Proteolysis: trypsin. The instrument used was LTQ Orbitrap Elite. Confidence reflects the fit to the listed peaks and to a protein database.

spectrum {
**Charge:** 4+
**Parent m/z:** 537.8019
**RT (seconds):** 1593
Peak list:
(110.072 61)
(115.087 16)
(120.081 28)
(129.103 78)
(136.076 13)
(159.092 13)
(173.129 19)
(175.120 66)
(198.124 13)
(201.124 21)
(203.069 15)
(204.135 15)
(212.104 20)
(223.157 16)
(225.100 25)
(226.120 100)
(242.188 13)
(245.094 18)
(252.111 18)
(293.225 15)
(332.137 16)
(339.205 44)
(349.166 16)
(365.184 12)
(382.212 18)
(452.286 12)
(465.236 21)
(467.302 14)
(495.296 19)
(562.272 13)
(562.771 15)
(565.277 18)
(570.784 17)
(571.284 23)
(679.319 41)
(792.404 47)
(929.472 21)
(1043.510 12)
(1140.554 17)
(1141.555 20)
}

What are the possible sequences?
LKPQLLSDLPNHLNQFDR, very high

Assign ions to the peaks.
110.072: imm. H, 120.081: imm. F, 175.120: y1, 242.188: b2, 339.205: internal PQL, 349.166: internal PNH, 452.286: internal PQLL, 465.236: y7++, 467.302: b4, 562.272: y9-NH3++, 562.771: y9-NH3++ 13C, 565.277: y4, 570.784: y9++, 571.284: y9++ 13C, 679.319: y5, 792.404: y6, 929.472: y7, 1043.510: y8, 1140.554: y9, 1141.555: y9 13C